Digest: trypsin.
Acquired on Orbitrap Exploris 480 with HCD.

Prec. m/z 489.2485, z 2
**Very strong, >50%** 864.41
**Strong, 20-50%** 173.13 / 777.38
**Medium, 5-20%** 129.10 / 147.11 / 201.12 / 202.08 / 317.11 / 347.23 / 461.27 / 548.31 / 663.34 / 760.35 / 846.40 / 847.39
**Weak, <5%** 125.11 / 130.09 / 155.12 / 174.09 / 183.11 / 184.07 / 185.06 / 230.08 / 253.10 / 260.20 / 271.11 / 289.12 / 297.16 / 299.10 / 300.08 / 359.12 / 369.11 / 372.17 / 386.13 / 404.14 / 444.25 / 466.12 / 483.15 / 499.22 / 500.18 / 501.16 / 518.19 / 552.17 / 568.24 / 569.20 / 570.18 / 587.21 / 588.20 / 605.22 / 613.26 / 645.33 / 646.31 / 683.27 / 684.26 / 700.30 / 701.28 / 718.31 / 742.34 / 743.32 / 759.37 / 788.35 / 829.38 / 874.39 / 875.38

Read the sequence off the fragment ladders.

Given a precursor m/z of 489.2485 and a charge of 2+, the neutral mass equals 976.482 Da.

The y ladder begins at 19.018 (water plus a proton) and is read from the C-terminus:
y1 147.11: +128.09 = K
y2 260.20: +113.09 = L/I
y3 347.23: +87.03 = S
y4 461.27: +114.04 = N
y5 548.31: +87.04 = S
y6 663.34: +115.03 = D
y7 777.38: +114.04 = N
y8 864.41: +87.03 = S
From the final y ion to the whole peptide (MH+): 113.08 = L/I

Beginning at a proton (1.007), read the b ions from the N-terminus:
b2 201.12: +200.11 = a gap that could be L/I + S, or T + V
b(n) 718.31: +517.19 = a gap, not read here
MH+ - H2O - last b ion: 241.17 = a gap that could be K + L/I

ISNDSNSLK is the matched peptide, and its calculated mass is 976.483 Da. These steps cannot tell L from I.

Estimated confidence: firm
Explained peaks: 129.10 y1-H2O | 130.09 y1-NH3 | 147.11 y1 | 173.13 a2 | 174.09 internal-SN-CO | 183.11 b2-H2O | 184.07 internal-SN-H2O | 201.12 b2 | 202.08 internal-SN | 230.08 internal-ND | 260.20 y2 | 271.11 internal-SNS-H2O | 289.12 internal-SNS | 297.16 b3-H2O | 299.10 internal-SND-H2O | 317.11 internal-SND | 347.23 y3 | 404.14 internal-SNDS | 444.25 y4-NH3 | 461.27 y4 | 499.22 b5-H2O | 548.31 y5 | 613.26 b6-H2O | 645.33 y6-H2O | 646.31 y6-NH3 | 663.34 y6 | 700.30 b7-H2O | 701.28 b7-NH3 | 718.31 b7 | 759.37 y7-H2O | 760.35 y7-NH3 | 777.38 y7 | 846.40 y8-H2O | 847.39 y8-NH3 | 864.41 y8